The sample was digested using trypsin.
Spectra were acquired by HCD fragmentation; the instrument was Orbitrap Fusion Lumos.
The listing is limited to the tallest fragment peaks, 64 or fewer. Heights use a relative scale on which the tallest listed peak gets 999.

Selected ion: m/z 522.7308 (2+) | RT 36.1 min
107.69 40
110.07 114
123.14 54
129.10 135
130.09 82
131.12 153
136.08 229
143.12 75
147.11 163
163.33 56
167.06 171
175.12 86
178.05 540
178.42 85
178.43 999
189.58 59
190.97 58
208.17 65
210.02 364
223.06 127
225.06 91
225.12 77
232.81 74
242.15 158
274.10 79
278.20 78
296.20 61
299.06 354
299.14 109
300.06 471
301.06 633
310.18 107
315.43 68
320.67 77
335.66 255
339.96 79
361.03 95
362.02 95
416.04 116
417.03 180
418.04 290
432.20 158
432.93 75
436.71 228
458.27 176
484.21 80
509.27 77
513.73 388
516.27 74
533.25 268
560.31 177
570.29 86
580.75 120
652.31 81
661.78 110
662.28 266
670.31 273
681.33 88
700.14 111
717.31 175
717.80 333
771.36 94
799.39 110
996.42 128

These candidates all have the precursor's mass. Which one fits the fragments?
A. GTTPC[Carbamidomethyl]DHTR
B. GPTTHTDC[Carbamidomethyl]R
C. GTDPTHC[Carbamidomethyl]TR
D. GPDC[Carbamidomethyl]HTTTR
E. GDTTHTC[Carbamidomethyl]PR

E fits best.

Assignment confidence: confident
Ions assigned:
- H immonium, 110.07
- y1, 175.12
- b3, 274.10
- y5 2+, 335.66
- y3, 432.20
- y7 2+, 436.71
- precursor-H2O 2+, 513.73
- y4, 533.25
- y5, 670.31
- y6, 771.36